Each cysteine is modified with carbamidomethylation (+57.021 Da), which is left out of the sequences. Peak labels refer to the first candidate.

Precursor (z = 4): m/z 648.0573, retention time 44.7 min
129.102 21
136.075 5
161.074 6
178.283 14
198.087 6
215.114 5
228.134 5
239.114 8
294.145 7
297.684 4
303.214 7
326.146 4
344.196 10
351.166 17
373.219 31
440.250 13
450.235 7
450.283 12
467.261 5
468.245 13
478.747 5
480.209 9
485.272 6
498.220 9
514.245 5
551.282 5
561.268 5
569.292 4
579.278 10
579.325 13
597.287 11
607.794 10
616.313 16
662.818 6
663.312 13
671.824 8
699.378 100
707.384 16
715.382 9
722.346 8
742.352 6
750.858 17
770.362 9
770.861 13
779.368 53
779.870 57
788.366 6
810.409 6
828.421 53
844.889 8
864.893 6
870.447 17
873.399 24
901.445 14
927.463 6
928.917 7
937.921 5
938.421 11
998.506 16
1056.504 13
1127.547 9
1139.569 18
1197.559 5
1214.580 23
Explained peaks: 303.214: y2, 450.283: y3, 579.325: y4, 707.384: y5, 870.447: y6, 998.506: y7, 1127.547: y8, 1214.580: y9, 607.794: y9^2, 671.824: y10^2, 722.346: y11^2, 750.858: y12^2, 779.368: y13^2, 844.889: y14^2, 873.399: y15^2, 937.921: y16^2, 228.134: b2, 485.272: b4, 616.313: b5, 715.382: b6, 901.445: b8, 129.102: y1-H2O, 1197.559: y9-NH3, 662.818: y10-H2O^2, 663.312: y10-NH3^2, 742.352: y12-NH3^2, 770.362: y13-H2O^2, 770.861: y13-NH3^2, 864.893: y15-NH3^2, 928.917: y16-H2O^2, 467.261: b4-H2O, 468.245: b4-NH3, 136.075: imm(Y), 779.870: y13^2 13C
Proposed sequence: LNKEMVEGMGGTQSEQYQEFRK [99%]
PTMs: none
Molecular formula: C109H173N31O38S2
Calculated monoisotopic mass: 2588.1999 Da
Mass error: +0.1 ppm
Matched intensity: 53%
Bond coverage: 18 of 21
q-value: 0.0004
Taxon: Homo sapiens
Observed mass: 2588.200 Da

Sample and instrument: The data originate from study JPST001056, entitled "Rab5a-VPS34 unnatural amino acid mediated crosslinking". The sample is from Homo sapiens. Experimental condition: material: SDS-PAGE gel band of crosslinked product (~126 kDa); treatment: crosslinking with Rab5a(Q79L)-GTP carrying BrCO6K at position 84; crosslinking partner: VPS34 complex II. Proteins were subjected to digestion with trypsin. Tandem mass spectra were obtained on Orbitrap Fusion Lumos.